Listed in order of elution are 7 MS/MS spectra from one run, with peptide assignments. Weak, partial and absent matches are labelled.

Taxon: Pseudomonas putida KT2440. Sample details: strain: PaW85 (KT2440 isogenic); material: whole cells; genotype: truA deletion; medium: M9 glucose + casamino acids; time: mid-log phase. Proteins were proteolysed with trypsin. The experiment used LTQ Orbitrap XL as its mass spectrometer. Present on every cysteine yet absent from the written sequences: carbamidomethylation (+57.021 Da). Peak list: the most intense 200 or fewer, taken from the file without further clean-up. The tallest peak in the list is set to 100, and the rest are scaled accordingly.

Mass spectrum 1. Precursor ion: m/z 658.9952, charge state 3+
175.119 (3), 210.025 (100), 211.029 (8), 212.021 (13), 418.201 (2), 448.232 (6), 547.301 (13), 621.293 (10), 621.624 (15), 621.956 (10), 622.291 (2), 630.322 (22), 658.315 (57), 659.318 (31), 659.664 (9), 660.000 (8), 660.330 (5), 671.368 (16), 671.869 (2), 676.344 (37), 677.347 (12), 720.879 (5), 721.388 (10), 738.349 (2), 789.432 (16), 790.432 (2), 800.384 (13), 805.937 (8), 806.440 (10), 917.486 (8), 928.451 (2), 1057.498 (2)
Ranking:
#1 ITREDGQQEQIEVLCR with an M+1 precursor - 0.99
Protein: Aconitate hydratase (acnA-I, Q88L24)
Location: 872-887
Protein's organism: Pseudomonas putida
Fragment matches:
676.344  y_5
789.432  y_6
547.301  y_4
800.384  b_7
677.347  y_5 13C
917.486  y_7
448.232  y_3
175.119  y_1
928.451  b_8
790.432  y_6 13C
1057.498  b_9

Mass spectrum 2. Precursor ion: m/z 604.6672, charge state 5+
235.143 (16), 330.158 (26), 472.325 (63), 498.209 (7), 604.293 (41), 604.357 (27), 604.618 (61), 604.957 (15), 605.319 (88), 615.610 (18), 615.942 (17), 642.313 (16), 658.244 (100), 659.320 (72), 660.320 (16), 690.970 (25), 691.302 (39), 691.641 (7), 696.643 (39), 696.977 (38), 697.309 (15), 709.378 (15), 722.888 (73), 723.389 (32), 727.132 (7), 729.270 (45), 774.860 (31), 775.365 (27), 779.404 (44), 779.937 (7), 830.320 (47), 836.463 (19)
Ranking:
#1 RDEIQHPFFEHMYNWGVTACCYR with an M+3 precursor - 0.75
#2 RDEIQHPFFEHMYN(deam)WGVTACCYR with an M+2 precursor - 0.15
Protein: ATPase AAA-type core domain-containing protein (PP_0640, Q88Q58)
Location: 139-161
Protein's organism: Pseudomonas putida
Fragment matches under the best match:
658.244  y_4
830.320  y_6
729.270  y_5
696.643  b_16^3+
696.977  b_16^3+ 13C
615.610  b_14^3+
615.942  b_14^3+ 13C
642.313  b_5
697.309  b_16^3+ 13C2
498.209  y_3

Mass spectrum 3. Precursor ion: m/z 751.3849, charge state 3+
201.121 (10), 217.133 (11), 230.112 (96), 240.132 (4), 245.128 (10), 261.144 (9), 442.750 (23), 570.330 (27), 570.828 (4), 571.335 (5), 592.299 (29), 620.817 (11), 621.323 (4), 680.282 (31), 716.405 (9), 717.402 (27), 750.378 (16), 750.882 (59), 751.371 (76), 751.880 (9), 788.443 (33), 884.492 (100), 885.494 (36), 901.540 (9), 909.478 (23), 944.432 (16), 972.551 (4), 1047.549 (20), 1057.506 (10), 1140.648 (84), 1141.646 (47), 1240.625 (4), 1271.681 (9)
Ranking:
#1 GATKEDVENLFYPASINNIR with an M+1 precursor - 0.90
Protein: DUF4297 domain-containing protein (PP_4447, Q88EL5)
Location: 177-196
Protein's organism: Pseudomonas putida
Fragment matches:
884.492  y_8
230.112  b_3
885.494  y_8 13C
717.402  y_6 13C
442.750  y_8^2+
1047.549  y_9
944.432  b_9
201.121  int SI
1057.506  b_10
716.405  y_6

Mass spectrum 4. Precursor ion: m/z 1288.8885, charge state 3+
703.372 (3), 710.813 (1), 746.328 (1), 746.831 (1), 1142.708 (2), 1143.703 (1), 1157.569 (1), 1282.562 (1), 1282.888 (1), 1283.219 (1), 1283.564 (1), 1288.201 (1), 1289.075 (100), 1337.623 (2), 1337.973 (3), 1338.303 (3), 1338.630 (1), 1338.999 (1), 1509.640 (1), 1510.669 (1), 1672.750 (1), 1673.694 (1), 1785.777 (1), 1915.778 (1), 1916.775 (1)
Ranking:
#1 RVDTCAAEFATDTAYLYSTYEEECEAN(deam)PSTRDK - 0.30
#2 RVDTCAAEFATDTAYLYSTYEEECEANPSTRDK with an M+1 precursor - 0.30
#3 something else - 0.40
Fragment matches under the best match:
703.372  y_6
746.328  b_14-H2O^2+
1672.750  b_15
1785.777  b_16
710.813  b_13-H2O^2+
1673.694  b_29^2+
746.831  b_14-H2O^2+ 13C
1509.640  b_14

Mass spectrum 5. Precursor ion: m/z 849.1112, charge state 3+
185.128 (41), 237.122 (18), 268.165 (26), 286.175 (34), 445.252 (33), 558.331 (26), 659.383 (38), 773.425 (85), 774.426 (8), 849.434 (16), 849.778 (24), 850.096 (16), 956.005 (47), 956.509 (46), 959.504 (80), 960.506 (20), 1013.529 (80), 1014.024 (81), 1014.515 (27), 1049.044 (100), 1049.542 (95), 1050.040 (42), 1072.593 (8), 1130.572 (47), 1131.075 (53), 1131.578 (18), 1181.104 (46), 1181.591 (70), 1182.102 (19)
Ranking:
#1 ALTYAN(deam)GRPSLQAELWNTIAQAR - 0.98
Mass error: +1.3 ppm
Protein: Uncharacterized protein (PP_4682, Q88DY6)
Location: 224-246
Protein's organism: Pseudomonas putida
Fragment matches:
1049.044  y_19^2+
1049.542  y_19^2+ 13C
773.425  y_7
1014.024  y_18^2+ 13C
1013.529  y_18^2+
959.504  y_8
1131.075  y_20^2+ 13C
1130.572  y_20^2+
956.005  y_17^2+
1181.104  y_21^2+
956.509  y_17^2+ 13C
1050.040  y_19^2+ 13C2
185.128  b_2
659.383  y_6
286.175  b_3
445.252  y_4
558.331  y_5
268.165  b_3-H2O
960.506  y_8 13C
1131.578  y_20^2+ 13C2
774.426  y_7 13C
1072.593  y_9

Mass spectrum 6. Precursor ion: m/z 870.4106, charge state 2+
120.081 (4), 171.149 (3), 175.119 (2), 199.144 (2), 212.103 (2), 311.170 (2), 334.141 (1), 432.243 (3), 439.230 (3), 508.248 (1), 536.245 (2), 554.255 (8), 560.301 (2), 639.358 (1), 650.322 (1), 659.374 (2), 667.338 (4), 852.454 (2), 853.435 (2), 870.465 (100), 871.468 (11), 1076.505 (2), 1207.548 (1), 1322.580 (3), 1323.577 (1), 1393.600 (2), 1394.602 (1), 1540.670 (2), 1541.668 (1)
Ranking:
#1 VVFADMDEFYYLAR with an M+1 precursor - 0.90
Protein: VWA domain-containing protein (PP_4574, Q88E92)
Location: 32-45
Protein's organism: Pseudomonas putida
Fragment matches:
120.081  imm(F)
171.149  a_2
1322.580  y_10
199.144  b_2
1540.670  y_12
1076.505  y_8
1393.600  y_11
175.119  y_1
334.141  int FAD
1541.668  y_12 13C
1394.602  y_11 13C
1323.577  y_10 13C
1207.548  y_9

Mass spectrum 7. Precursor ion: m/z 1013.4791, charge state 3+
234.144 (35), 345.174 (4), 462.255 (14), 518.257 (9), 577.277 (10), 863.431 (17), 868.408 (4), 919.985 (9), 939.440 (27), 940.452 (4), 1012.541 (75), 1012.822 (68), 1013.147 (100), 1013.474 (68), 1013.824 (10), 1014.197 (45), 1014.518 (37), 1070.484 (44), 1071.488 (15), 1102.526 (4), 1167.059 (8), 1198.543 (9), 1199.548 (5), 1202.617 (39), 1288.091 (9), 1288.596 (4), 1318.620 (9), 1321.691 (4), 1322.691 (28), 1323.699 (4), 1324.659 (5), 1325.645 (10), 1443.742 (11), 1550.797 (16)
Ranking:
#1 GVVDFWEKEVEKYDLQ(deam)MAQYDVESK with an M+2 precursor - 0.75
#2 GVVDFWEKEVEKYDLQMAQYDVESK with an M+3 precursor - 0.15
Protein: DUF3732 domain-containing protein (PP_4535, Q88ED0)
Location: 454-478
Protein's organism: Pseudomonas putida
Fragment matches under the best match:
1070.484  y_9
234.144  y_2
939.440  y_8
1071.488  y_9 13C
462.255  y_4
577.277  y_5
518.257  b_5
1318.620  b_11
1288.091  b_21^2+
1167.059  y_19^2+
1102.526  y_18^2+
868.408  y_7
1288.596  b_21^2+ 13C
940.452  y_8 13C
345.174  y_3-H2O